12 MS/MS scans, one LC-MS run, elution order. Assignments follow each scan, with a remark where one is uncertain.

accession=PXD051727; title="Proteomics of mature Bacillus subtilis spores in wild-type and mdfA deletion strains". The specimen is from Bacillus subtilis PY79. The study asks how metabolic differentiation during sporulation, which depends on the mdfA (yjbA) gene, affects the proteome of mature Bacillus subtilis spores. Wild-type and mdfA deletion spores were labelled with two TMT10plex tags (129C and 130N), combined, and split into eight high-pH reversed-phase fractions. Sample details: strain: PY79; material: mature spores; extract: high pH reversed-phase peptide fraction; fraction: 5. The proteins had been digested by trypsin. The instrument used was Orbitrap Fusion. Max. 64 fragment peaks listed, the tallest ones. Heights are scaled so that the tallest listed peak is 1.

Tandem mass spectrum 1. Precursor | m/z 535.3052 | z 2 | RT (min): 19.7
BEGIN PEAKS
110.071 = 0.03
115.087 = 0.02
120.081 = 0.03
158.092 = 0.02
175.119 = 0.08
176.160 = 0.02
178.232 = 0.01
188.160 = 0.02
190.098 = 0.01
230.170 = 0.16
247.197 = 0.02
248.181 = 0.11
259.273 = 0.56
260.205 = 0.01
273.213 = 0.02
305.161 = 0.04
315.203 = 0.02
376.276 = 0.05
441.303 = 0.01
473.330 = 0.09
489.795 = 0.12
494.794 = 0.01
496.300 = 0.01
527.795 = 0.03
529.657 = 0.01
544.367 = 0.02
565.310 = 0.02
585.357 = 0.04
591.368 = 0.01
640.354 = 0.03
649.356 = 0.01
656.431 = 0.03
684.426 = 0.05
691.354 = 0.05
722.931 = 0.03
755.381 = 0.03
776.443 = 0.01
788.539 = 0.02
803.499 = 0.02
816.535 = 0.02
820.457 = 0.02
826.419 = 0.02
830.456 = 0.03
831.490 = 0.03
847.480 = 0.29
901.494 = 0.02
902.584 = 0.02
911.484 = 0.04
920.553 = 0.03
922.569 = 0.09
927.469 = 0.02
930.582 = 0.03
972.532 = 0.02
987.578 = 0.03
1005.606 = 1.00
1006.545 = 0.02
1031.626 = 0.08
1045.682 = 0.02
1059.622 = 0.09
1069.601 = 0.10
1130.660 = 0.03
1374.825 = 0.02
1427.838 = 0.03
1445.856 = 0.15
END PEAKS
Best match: M(ox)K(tmt)GSVFR
Estimated probability: 0.80
Also possible: nothing close
Annotation:
imm F 120.08
y1-NH3 158.09
y1 175.12
whole tag 230.17
y2-NH3 305.16
b2-CH4SO 441.30
y5 565.31
b4-CH4SO 585.36
b4 649.36
b5-CH4SO 684.43
b6-CH4SO 831.49
y6 922.57
p 1069.60

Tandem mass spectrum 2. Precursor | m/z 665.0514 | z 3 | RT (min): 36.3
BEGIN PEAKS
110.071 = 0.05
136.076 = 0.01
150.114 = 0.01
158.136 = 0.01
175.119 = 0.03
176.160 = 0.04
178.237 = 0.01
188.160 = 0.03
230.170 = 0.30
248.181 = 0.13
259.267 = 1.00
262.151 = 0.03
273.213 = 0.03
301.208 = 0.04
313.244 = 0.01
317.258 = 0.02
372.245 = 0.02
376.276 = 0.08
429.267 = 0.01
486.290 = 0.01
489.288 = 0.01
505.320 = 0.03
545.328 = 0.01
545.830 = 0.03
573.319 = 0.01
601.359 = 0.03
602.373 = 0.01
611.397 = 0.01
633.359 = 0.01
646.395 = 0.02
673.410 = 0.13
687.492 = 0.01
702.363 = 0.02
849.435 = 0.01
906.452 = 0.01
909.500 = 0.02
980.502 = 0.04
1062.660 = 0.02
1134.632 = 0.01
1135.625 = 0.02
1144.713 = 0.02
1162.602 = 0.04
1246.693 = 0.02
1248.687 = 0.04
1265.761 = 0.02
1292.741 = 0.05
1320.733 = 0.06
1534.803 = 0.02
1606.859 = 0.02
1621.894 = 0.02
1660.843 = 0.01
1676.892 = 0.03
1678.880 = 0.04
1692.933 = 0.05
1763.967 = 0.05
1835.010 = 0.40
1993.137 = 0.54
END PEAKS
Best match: (tmt)-AAGGSEFGGK(tmt)PAEK(tmt)
Estimated probability: 0.90
Also possible: nothing close
Chemical formula: C80[13C]12H148N19[15N]3O26; Error: +3.8 ppm; Order not fixed by the main ion series: G9-K10, P11-A12
Annotation:
whole tag 230.17
a1 273.21
b1 301.21
b2 372.25
y1 376.28
b3 429.27
b4 486.29
y2 505.32
a5 545.33
b5 573.32
y8(2+) 646.40
y4 673.41
b6 702.36
b7 849.44
b8 906.45
y7 1144.71
a10 1292.74
b10 1320.73
y12 1621.89
y13 1692.93
p 1993.14

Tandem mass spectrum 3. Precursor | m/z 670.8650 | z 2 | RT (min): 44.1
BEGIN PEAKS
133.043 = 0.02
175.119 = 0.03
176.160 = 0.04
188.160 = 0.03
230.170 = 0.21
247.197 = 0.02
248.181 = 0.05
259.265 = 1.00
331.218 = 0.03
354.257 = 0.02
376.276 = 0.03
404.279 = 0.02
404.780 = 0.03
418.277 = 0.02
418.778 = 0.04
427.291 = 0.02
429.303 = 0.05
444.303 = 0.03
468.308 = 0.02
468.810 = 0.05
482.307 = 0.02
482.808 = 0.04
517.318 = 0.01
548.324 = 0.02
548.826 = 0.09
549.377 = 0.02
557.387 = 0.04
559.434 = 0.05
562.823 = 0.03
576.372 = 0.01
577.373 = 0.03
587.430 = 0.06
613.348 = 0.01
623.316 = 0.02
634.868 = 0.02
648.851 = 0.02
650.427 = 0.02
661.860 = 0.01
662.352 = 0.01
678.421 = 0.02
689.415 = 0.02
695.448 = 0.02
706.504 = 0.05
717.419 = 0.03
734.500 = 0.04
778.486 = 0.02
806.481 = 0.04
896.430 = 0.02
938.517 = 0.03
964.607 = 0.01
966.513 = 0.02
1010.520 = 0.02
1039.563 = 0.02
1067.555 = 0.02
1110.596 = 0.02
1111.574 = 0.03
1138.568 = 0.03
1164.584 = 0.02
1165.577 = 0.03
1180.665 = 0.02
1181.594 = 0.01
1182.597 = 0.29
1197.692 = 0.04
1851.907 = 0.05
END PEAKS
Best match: (tmt)-TIIC(cam)PYSTR at M+1
Estimated probability: 0.65
Also possible: nothing close
Annotation:
imm C(cam) 133.04
y1 175.12
whole tag 230.17
b1 331.22
b2 444.30
b3 557.39
y5 623.32
p-NH3(2+) 661.86
b4 717.42
y7 896.43

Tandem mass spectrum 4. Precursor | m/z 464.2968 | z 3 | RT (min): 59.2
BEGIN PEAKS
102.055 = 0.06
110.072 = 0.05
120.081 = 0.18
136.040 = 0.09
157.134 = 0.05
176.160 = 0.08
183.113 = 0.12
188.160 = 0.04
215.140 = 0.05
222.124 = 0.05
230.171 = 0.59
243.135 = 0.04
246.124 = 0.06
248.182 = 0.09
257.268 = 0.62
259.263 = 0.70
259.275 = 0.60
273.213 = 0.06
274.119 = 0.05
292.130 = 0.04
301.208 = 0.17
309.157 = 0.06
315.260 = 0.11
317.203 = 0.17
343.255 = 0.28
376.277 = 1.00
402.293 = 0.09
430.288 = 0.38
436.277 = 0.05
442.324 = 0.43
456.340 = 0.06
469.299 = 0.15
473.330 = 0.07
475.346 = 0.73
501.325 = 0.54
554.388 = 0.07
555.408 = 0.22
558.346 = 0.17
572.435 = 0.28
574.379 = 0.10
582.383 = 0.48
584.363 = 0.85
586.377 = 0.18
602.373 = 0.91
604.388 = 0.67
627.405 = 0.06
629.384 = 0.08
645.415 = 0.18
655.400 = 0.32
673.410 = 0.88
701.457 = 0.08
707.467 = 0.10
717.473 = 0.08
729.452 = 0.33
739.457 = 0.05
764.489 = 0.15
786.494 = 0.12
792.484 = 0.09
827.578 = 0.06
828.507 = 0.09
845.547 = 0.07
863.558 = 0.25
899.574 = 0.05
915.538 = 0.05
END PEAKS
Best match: (tmt)-SLATAIEVK(tmt) at M+1
Estimated probability: 0.99
Also possible: nothing close
Chemical formula: C57[13C]8H114N12[15N]2O18; Order not fixed by the main ion series: none
Annotation:
imm E 102.06
int. IE-CO 215.14
whole tag 230.17
int. IE 243.14
b1 317.20
y1 376.28
a2 402.29
b2 430.29
y6-H2O(2+) 436.28
a3 473.33
y2 475.35
b3 501.33
a4 574.38
b4-H2O 584.36
y3-H2O 586.38
b4 602.37
y3 604.39
a5 645.42
b5-H2O 655.40
b5 673.41
y4 717.47
b6 786.49
b7 915.54

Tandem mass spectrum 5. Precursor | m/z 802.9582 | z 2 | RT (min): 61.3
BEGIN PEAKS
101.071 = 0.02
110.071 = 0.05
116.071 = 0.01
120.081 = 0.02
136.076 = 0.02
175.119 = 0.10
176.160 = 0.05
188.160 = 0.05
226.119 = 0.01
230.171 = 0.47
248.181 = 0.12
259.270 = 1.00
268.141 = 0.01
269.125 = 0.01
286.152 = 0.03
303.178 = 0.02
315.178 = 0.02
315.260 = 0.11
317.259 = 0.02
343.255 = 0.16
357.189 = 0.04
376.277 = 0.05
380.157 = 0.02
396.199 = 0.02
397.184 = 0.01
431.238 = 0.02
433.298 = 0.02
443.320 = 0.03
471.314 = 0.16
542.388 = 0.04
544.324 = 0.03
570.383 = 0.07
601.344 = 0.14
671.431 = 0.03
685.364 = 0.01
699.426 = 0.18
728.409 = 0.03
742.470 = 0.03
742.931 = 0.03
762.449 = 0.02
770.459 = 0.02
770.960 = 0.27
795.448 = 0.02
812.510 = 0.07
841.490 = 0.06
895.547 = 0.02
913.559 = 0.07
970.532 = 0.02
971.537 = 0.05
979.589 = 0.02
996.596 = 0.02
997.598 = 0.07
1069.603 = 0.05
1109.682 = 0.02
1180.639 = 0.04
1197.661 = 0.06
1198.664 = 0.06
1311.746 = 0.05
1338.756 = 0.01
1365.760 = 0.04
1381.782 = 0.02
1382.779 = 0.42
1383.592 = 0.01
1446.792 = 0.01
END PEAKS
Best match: (tmt)-LQVELTM(ox)IQQR at M+1
Estimated probability: 0.99
Also possible: nothing close
Chemical formula: C66[13C]4H123N18[15N]O21S; Order not fixed by the main ion series: none
Annotation:
imm Q 101.07
y1 175.12
whole tag 230.17
y2-NH3 286.15
y2 303.18
a1 315.26
b1 343.26
y3 431.24
a2 443.32
b2 471.31
a3 542.39
y4 544.32
b3 570.38
a4 671.43
b4 699.43
y6-CH4SO 728.41
p-CH4SO(2+) 770.46
p-CH4SO(2+)+i 770.96
b5 812.51
y7-CH4SO 841.49
b6-H2O 895.55
b6 913.56
y8-CH4SO 970.53
y8-CH4SO+i 971.54
b7-CH4SO 996.60
b7-CH4SO+i 997.60
y9-CH4SO 1069.60
b8-CH4SO 1109.68
y10-CH4SO 1197.66
y10-CH4SO+i 1198.66

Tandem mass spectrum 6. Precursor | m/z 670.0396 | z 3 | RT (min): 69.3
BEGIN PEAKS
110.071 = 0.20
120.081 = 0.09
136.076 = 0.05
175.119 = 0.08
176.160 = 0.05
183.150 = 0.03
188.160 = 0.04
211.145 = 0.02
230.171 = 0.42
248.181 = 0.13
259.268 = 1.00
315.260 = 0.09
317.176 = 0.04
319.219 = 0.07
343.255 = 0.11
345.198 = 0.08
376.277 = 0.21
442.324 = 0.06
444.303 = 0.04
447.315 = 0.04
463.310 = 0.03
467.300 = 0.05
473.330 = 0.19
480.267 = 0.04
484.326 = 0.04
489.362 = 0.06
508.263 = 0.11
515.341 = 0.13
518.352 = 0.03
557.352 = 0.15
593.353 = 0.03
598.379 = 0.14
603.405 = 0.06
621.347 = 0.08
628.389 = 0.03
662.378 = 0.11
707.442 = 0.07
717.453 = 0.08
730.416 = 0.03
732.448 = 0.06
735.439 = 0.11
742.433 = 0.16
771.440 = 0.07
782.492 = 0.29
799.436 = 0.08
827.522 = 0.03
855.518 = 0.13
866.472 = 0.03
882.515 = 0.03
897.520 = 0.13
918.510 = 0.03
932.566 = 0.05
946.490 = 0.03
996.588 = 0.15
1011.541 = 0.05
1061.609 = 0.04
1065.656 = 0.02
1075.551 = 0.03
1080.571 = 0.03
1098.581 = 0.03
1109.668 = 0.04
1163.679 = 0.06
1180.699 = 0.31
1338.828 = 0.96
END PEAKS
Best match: (tmt)-TLAM(ox)HFESLENLK(tmt) at M+1
Estimated probability: 0.98
Also possible: nothing close
Chemical formula: C84[13C]8H149N19[15N]2O26S; Order not fixed by the main ion series: T1-L2, S8-L9
Annotation:
imm H 110.07
imm F 120.08
whole tag 230.17
y1 376.28
b2 444.30
y2 489.36
b3 515.34
b4-CH4SO 598.38
y3 603.41
b4 662.38
y4 732.45
b5-CH4SO 735.44
a5 771.44
b5 799.44
y5-H2O 827.52
y6 932.57
y7 1061.61
b7 1075.55
b8-CH4SO 1098.58

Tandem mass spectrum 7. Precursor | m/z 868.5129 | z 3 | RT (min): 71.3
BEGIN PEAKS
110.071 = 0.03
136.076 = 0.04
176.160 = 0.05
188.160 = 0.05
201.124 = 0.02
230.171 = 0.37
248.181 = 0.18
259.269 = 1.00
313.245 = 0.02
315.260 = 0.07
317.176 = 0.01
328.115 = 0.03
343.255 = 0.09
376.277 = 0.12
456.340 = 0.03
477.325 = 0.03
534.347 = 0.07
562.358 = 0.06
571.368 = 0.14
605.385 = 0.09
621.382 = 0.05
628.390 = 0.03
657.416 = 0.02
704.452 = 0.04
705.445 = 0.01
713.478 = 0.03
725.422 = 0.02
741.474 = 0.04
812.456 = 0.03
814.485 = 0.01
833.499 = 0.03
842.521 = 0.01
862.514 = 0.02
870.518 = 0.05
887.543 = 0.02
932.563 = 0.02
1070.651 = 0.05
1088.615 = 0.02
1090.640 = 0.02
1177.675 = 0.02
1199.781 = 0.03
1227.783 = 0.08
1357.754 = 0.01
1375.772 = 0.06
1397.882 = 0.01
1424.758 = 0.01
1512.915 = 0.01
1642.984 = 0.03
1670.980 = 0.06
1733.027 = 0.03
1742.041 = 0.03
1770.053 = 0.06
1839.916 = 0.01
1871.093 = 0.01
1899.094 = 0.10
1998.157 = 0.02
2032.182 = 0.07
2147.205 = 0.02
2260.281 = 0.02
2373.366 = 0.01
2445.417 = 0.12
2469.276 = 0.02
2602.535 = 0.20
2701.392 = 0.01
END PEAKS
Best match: (tmt)-LLN(deam)GLEK(tmt)PTSGTVEVAGTK(tmt) at M+1
Estimated probability: 0.90
Also possible: nothing close
Chemical formula: C107[13C]12H203N24[15N]3O36; Order not fixed by the main ion series: P8-T9, G11-T12
Annotation:
whole tag 230.17
a1 315.26
b1 343.26
y1 376.28
b2 456.34
y2 477.33
y3 534.35
b3 571.37
y4 605.39
b4 628.39
int. GLEK(tmt) 657.42
y5 704.45
a5 713.48
b5 741.47
y6 833.50
a6 842.52
p-NH3(3+) 862.51
b6 870.52
y7 932.56
y9 1090.64
y10 1177.68
a7 1199.78
b7 1227.78
y12-H2O 1357.75
y12 1375.77
b10 1512.92
a12 1642.98
b12 1670.98
y13 1733.03
b13 1770.05
a14 1871.09
b14 1899.09
b15 1998.16
y16 2032.18
y17 2147.21
y18 2260.28
p 2602.54

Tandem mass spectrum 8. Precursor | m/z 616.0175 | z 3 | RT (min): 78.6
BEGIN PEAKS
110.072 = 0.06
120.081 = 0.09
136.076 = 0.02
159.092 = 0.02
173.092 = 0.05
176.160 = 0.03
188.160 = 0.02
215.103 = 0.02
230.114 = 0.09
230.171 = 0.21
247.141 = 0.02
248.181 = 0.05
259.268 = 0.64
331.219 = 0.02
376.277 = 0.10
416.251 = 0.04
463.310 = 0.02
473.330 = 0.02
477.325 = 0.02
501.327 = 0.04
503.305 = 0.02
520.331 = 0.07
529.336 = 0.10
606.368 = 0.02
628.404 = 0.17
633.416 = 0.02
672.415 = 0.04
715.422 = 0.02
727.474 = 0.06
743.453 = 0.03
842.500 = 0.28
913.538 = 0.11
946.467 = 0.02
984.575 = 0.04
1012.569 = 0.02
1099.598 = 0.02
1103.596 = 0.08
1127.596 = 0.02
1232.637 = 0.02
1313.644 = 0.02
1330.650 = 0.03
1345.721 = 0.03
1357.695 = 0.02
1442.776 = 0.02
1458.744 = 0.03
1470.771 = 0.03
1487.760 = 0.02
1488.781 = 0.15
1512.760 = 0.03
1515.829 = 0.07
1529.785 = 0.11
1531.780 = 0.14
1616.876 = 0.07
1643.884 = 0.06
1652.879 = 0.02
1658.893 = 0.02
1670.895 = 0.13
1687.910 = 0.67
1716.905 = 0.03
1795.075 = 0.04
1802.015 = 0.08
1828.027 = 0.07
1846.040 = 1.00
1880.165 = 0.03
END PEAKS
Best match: none found

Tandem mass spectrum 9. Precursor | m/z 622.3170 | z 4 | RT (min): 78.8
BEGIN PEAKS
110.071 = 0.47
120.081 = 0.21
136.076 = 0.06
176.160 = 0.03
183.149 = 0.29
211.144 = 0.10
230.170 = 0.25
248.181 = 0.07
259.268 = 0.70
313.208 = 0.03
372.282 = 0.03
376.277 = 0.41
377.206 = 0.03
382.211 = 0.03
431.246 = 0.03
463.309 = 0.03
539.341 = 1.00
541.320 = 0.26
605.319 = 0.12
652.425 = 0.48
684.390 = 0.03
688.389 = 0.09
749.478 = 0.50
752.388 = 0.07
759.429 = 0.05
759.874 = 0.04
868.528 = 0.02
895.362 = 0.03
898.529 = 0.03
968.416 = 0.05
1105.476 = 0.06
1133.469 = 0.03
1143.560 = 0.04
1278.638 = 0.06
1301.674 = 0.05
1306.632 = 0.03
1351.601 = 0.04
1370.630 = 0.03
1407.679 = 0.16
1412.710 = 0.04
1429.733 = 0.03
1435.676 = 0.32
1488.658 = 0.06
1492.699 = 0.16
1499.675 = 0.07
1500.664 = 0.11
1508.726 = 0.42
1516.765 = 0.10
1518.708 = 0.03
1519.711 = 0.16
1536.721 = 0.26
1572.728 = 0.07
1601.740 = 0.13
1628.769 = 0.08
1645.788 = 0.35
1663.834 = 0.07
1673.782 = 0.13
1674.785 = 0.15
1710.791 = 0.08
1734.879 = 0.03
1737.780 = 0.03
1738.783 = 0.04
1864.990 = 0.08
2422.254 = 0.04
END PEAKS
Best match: (tmt)-M(ox)LDFAFSQYETHPLYK(tmt) plus a sodium ion in place of a proton (+21.982 Da), site not determined
Estimated probability: 0.90
Also possible: nothing close
Annotation:
imm H 110.07
imm F 120.08
imm Y 136.08
int. PL-CO 183.15
int. PL 211.14
whole tag 230.17
y1 376.28
b1 377.21
y2 539.34
b3-CH4SO 541.32
b3 605.32
y3 652.43
b4-CH4SO 688.39
y4 749.48
b4 752.39
b5-CH4SO 759.43
y8 1301.67
y9-NH3 1412.71
y9 1429.73
b10-CH4SO 1435.68
b10 1499.68
y10 1516.77
b11-CH4SO 1536.72
y11 1663.83
b12-CH4SO 1673.78
b12-CH4SO+i 1674.79
y12 1734.88
b12 1737.78
b12+i 1738.78

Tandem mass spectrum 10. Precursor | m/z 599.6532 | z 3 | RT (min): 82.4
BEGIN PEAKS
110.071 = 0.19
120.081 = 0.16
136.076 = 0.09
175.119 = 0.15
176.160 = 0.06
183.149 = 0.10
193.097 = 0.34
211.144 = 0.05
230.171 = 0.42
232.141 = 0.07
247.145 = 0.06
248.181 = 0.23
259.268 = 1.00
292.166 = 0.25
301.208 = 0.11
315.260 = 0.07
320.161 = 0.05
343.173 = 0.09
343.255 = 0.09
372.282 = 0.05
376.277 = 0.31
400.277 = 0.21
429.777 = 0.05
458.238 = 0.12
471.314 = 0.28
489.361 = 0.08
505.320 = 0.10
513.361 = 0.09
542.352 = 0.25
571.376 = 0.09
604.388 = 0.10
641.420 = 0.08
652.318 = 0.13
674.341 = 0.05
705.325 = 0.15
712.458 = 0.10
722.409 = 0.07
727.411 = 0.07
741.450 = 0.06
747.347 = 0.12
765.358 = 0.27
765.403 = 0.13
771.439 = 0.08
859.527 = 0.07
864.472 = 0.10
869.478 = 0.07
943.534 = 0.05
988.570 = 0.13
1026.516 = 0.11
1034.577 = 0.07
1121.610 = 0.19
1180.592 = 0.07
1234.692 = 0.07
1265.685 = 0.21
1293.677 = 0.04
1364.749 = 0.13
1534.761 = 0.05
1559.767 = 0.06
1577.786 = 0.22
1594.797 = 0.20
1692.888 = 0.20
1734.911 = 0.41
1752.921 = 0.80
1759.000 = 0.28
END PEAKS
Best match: (tmt)-LGIQAFEPTLVEGR, carrying a calcium ion in place of two protons (+37.947 Da) at an undetermined site
Estimated probability: 0.40
Also possible: nothing close
Annotation:
imm F 120.08
y1 175.12
whole tag 230.17
y2 232.14
a1 315.26
y3-H2O 343.17
b1 343.26
a2 372.28
b2 400.28
b3 513.36
b4 641.42
b5 712.46
y7 771.44
b6 859.53
b7 1026.52

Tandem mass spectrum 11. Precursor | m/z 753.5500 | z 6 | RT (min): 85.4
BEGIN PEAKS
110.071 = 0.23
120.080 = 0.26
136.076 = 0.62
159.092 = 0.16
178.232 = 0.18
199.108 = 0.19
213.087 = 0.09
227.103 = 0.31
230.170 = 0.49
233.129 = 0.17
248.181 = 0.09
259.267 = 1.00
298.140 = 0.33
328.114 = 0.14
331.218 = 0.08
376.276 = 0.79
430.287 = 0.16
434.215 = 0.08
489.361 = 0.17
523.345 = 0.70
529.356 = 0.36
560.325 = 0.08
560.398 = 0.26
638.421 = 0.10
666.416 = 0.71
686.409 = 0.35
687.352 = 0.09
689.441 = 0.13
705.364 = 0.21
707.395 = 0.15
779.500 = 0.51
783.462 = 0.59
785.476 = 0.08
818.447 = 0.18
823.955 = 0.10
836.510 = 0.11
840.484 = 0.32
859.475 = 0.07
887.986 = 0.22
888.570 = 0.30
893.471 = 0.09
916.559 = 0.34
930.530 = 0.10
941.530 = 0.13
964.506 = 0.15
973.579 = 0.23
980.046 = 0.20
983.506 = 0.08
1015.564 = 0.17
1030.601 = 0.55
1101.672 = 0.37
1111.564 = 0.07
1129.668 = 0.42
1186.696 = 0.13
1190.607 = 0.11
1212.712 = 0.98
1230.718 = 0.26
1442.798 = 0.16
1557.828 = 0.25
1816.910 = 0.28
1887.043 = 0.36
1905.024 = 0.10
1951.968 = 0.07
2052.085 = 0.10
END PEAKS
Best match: (tmt)-TVVHLHGGVTPDDSDGYPEAWFSK(tmt)DFEQTGPYFK(tmt) at M+2
Estimated probability: 0.98
Also possible: nothing close
Chemical formula: C200[13C]12H304N45[15N]3O61; Order not fixed by the main ion series: P11-D12, S14-G16, Y17-W21, S23-Q28
Annotation:
imm H 110.07
imm F 120.08
imm Y 136.08
imm W 159.09
int. TP 199.11
int. PD 213.09
int. PE 227.10
whole tag 230.17
int. PEA 298.14
int. PDD 328.11
b1 331.22
y1 376.28
b2 430.29
y2 523.35
b3 529.36
int. SK(tmt)D 560.33
a4 638.42
b4 666.42
y3 686.41
int. FSK(tmt)D 707.40
b5 779.50
y4 783.46
y5 840.48
b6 916.56
y6 941.53
b7 973.58
b8 1030.60
a9 1101.67
b9 1129.67
b10-H2O 1212.71
b10 1230.72
b12 1442.80
b13 1557.83
b16 1816.91
y12 1905.02
y13 2052.09

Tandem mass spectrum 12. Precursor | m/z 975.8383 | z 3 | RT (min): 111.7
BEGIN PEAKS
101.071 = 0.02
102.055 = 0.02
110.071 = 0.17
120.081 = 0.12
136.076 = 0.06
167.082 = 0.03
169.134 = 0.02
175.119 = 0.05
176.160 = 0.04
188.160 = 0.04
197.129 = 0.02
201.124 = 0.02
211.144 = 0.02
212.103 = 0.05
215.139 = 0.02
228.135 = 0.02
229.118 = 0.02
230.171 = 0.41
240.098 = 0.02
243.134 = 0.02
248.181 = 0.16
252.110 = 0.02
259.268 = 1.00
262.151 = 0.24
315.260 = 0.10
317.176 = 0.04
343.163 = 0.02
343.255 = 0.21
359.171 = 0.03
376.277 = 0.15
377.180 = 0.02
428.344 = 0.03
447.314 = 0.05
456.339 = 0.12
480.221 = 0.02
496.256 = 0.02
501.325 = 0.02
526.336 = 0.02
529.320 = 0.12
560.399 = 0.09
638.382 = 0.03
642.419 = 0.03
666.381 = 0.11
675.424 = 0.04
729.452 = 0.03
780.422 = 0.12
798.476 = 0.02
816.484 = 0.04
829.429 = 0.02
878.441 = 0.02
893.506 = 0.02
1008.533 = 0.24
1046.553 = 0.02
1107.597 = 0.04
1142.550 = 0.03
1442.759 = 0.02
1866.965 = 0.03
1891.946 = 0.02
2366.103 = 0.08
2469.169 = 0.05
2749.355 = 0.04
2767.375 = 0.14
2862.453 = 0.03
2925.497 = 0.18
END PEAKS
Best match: (tmt)-LIWSSIQSFENESFTTEDLAK(tmt) + a sodium ion in place of a proton (+21.982 Da) (site open)
Estimated probability: 0.90
Also possible: nothing close
Annotation:
imm Q 101.07
imm E 102.06
imm F 120.08
whole tag 230.17
a1 315.26
b1 343.26
y1 376.28
a2 428.34
y2 447.31
b2 456.34
y3 560.40
b3 642.42
y4 675.42
b4 729.45
b5-H2O 798.48
b5 816.48
y18(2+) 1142.55
b10 1442.76
b18 2366.10
p 2925.50